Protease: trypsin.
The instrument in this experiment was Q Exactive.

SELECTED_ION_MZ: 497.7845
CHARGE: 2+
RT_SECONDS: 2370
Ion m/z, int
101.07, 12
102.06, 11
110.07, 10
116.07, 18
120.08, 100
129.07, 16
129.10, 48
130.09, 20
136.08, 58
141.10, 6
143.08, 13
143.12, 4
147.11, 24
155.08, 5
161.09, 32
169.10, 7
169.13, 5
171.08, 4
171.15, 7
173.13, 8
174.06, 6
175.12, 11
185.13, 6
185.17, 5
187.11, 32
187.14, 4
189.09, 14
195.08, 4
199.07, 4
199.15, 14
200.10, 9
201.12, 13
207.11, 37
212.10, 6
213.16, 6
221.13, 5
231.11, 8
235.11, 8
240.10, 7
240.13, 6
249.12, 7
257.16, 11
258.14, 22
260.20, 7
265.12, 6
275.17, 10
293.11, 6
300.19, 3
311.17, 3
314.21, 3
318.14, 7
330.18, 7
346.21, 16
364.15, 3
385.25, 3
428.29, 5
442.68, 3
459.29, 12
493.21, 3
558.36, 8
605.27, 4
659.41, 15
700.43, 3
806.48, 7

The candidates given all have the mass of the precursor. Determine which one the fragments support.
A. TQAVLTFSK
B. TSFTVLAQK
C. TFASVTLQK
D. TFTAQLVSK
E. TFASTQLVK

B.

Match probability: 0.99
Interpreted peaks: Q immonium = 101.07, F immonium = 120.08, y1-H2O = 129.10, y1-NH3 = 130.09, y1 = 147.11, a2 = 161.09, b2-H2O = 171.08, b2 = 189.09, y2-H2O = 257.16, y2-NH3 = 258.14, y2 = 275.17, internal TVL = 314.21, b3-H2O = 318.14, y3 = 346.21, internal TVLA = 385.25, y4 = 459.29, y5 = 558.36, y6 = 659.41, y7 = 806.48